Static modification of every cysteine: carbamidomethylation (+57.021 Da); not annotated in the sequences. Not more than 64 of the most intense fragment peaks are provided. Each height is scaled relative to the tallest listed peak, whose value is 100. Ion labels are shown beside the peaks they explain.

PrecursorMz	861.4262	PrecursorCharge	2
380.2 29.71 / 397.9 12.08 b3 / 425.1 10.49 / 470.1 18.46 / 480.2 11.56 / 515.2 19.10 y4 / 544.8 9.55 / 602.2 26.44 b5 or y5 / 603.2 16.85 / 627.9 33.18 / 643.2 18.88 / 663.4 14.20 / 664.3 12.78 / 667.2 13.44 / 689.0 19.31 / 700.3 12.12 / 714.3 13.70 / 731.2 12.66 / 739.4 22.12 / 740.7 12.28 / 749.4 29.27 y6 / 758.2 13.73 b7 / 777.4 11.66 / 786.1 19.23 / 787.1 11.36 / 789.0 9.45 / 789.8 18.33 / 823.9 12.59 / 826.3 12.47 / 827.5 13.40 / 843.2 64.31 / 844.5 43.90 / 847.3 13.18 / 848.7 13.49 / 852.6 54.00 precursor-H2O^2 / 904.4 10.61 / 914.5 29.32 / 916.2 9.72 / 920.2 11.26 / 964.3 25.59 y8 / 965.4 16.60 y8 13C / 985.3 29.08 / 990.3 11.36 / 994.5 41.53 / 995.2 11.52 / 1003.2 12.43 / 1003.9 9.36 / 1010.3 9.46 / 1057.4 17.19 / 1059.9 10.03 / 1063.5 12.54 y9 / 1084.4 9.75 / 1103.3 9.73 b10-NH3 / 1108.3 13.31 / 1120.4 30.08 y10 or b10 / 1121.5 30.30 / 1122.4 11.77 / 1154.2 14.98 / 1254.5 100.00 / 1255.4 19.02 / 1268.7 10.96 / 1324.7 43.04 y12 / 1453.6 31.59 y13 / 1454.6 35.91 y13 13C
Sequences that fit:
1) HMEGFGVNTFSLINR [almost certain]
Modifications: none | Mass error: +1.3 ppm | Share of listed intensity explained: 28% | Cleavages seen: 6 of 14 | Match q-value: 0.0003 | Neutral mass: 1720.838 Da | Residues whose order the peaks leave open: H1-M2, G4-G6, N8-T9, F10-S11, L12-R15

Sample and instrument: The sample was digested using trypsin. Fragmentation by CID. The fragment scans are low resolution (about ±0.5 m/z).